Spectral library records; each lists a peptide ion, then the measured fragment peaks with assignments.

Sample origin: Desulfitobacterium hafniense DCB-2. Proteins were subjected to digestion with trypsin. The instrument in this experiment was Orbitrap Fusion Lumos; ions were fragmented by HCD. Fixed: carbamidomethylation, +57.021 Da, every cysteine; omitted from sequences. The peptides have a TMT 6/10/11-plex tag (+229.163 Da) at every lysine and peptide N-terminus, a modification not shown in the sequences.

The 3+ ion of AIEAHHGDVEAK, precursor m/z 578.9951
110.072 / 100 (Imm-H)
110.075 / 3
110.077 / 2
167.094 / 3 (internal HG-CO)
173.151 / 2
178.249 / 2
178.256 / 3
195.089 / 12 (internal HG)
223.084 / 3
230.172 / 27 (cleaved tag)
230.179 / 2
235.121 / 2
258.101 / 2
273.215 / 5 (a(1))
275.127 / 3 (internal HH)
292.106 / 5
301.210 / 18 (b(1))
310.117 / 15 (internal HGD)
362.224 / 4
376.222 / 4 (b(5)++)
376.279 / 17 (y(1))
381.192 / 3
386.300 / 5 (a(2))
409.187 / 4 (internal HGDV)
412.140 / 2
414.236 / 2
414.295 / 14 (b(2))
419.229 / 2
430.755 / 5
444.753 / 3 (b(6)++)
447.317 / 27 (y(2))
473.263 / 6 (b(7)++)
483.769 / 3 (y(7)-H2O++)
492.774 / 17 (y(7)++)
497.766 / 2
515.344 / 8 (a(3))
521.771 / 3 (b(8)-H2O++)
530.777 / 17 (b(8)++)
538.230 / 4
543.339 / 65 (b(3))
543.785 / 3
544.287 / 3
558.350 / 4 (y(3)-H2O)
560.365 / 3
566.315 / 3
573.325 / 5 (p-NH3+++)
576.361 / 24 (y(3))
586.346 / 2
586.382 / 11 (a(4))
613.374 / 2
614.377 / 75 (b(4))
618.317 / 3
631.404 / 3
645.335 / 5
675.430 / 24 (y(4))
690.404 / 4
707.445 / 2
723.441 / 29 (a(5))
751.436 / 44 (b(5))
789.425 / 3
790.458 / 14 (y(5))
829.469 / 3 (y(6)-H2O)
847.479 / 55 (y(6))
984.540 / 8 (y(7))
Probability: 0.99

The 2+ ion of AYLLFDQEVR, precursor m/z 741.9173
101.072 / 7 (Imm-Q)
110.072 / 13
116.072 / 8
120.082 / 37 (Imm-F)
136.077 / 17 (Imm-Y)
155.083 / 7
158.094 / 15 (y(1)-NH3)
175.120 / 52 (y(1))
176.161 / 9
178.250 / 46
178.256 / 28
186.154 / 10
188.161 / 8
230.172 / 100 (cleaved tag)
235.110 / 6
241.083 / 6
244.095 / 11 (internal DQ)
248.645 / 13
249.162 / 8
257.163 / 13 (y(2)-NH3)
258.111 / 6 (internal QE)
273.215 / 24 (a(1))
274.190 / 52 (y(2))
301.210 / 45 (b(1))
356.112 / 6
359.216 / 8
376.279 / 22
391.164 / 6 (internal FDQ)
436.280 / 9 (a(2))
447.317 / 7
458.285 / 5
464.275 / 59 (b(2))
496.257 / 7
496.284 / 16
513.283 / 6 (y(4)-H2O)
514.266 / 5 (y(4)-NH3)
520.207 / 10 (internal FDQE)
531.293 / 70 (y(4))
549.365 / 7 (a(3))
577.360 / 64 (b(3))
604.369 / 7
605.375 / 7
646.320 / 6 (y(5))
662.448 / 7 (a(4))
670.348 / 5
677.416 / 6
678.373 / 8
690.445 / 53 (b(4))
793.390 / 12 (y(6))
837.515 / 13 (b(5))
906.474 / 19 (y(7))
921.461 / 12
952.542 / 56 (b(6))
969.568 / 7
1019.562 / 18 (y(8))
1080.605 / 12 (b(7))
1182.624 / 20 (y(9))
1209.644 / 12 (b(8))
1253.661 / 13
1307.670 / 6
1310.678 / 6
1324.700 / 21
1325.701 / 25
1327.710 / 39
Probability: 0.99

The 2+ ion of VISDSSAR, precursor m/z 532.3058
112.088 / 5 (Imm-R-NH3)
114.067 / 5
115.088 / 4
116.072 / 7
157.062 / 3
158.094 / 23 (y(1)-NH3)
159.078 / 3 (internal SA)
173.151 / 3
175.120 / 53 (y(1))
176.161 / 3
178.250 / 5
186.155 / 4
188.161 / 5
203.068 / 3 (internal SD)
228.100 / 4
229.131 / 15 (y(2)-NH3)
230.172 / 63 (cleaved tag)
246.158 / 6 (y(2))
272.090 / 4 (internal SDS-H2O)
290.101 / 3 (internal SDS)
301.246 / 29 (a(1))
316.164 / 7 (y(3)-NH3)
329.242 / 39 (b(1))
333.191 / 4 (y(3))
359.123 / 3
390.213 / 4
391.719 / 2
402.213 / 6 (y(4)-H2O)
403.197 / 4 (y(4)-NH3)
414.332 / 4 (a(2))
420.224 / 100 (y(4))
430.161 / 2
442.327 / 19 (b(2))
511.349 / 3 (b(3)-H2O)
517.300 / 5
518.225 / 3 (y(5)-NH3)
523.300 / 9 (p-H2O++)
529.359 / 11 (b(3))
535.252 / 5 (y(5))
572.402 / 4
605.258 / 3 (y(6)-NH3)
622.284 / 15 (y(6))
644.387 / 72 (b(4))
703.424 / 4 (a(5))
713.409 / 10 (b(5)-H2O)
717.358 / 3 (y(7)-H2O)
718.343 / 3 (y(7)-NH3)
731.419 / 24 (b(5))
735.369 / 38 (y(7))
788.440 / 3
790.457 / 12 (a(6))
800.441 / 18 (b(6)-H2O)
818.452 / 27 (b(6))
834.438 / 18
861.494 / 5 (a(7))
871.480 / 3 (b(7)-H2O)
887.464 / 4
888.452 / 12
889.490 / 5 (b(7))
890.471 / 3
891.462 / 6
905.475 / 66
908.485 / 33
909.483 / 37
Probability: 0.99

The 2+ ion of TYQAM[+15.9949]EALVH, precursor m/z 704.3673
102.056 / 2 (Imm-E)
110.072 / 39 (Imm-H)
114.129 / 1
136.077 / 1 (Imm-Y)
156.078 / 100 (y(1))
166.063 / 2
176.161 / 2
178.253 / 5
213.089 / 2
219.082 / 2 (internal AM[+15.9949])
220.110 / 2
230.172 / 10 (cleaved tag)
237.137 / 5 (y(2)-H2O)
255.148 / 19 (y(2))
259.077 / 2 (internal M[+15.9949]E-H2O)
277.088 / 8 (internal M[+15.9949]E)
284.127 / 2
287.194 / 2
303.226 / 3 (a(1))
311.677 / 6
330.115 / 2 (internal AM[+15.9949]E-H2O)
331.221 / 9 (b(1))
347.196 / 10
348.126 / 5 (internal AM[+15.9949]E)
368.233 / 3 (y(3))
388.715 / 5
420.714 / 8
439.239 / 2
444.723 / 1
453.237 / 8
466.291 / 6 (a(2))
474.758 / 2
476.276 / 1 (b(2)-H2O)
485.235 / 3
488.755 / 3
494.286 / 14 (b(2))
511.313 / 4
594.350 / 7 (a(3))
622.346 / 39 (b(3))
629.348 / 1
665.388 / 6 (a(4))
672.368 / 2 (p-CH4SO++)
676.356 / 2 (b(4)-NH3)
693.383 / 52 (b(4))
748.426 / 2
776.421 / 15 (b(5)-CH4SO)
840.419 / 9 (b(5))
877.470 / 8
890.463 / 2
905.464 / 39 (b(6)-CH4SO)
941.468 / 4 (a(6))
948.506 / 8
969.463 / 18 (b(6))
976.502 / 47 (b(7)-CH4SO)
1003.549 / 2
1012.504 / 4 (a(7))
1025.477 / 1
1040.500 / 21 (b(7))
1061.591 / 5
1089.586 / 21 (b(8)-CH4SO)
1125.589 / 3 (a(8))
1153.585 / 8 (b(8))
1160.662 / 1
1188.655 / 5 (b(9)-CH4SO)
Probability: 0.99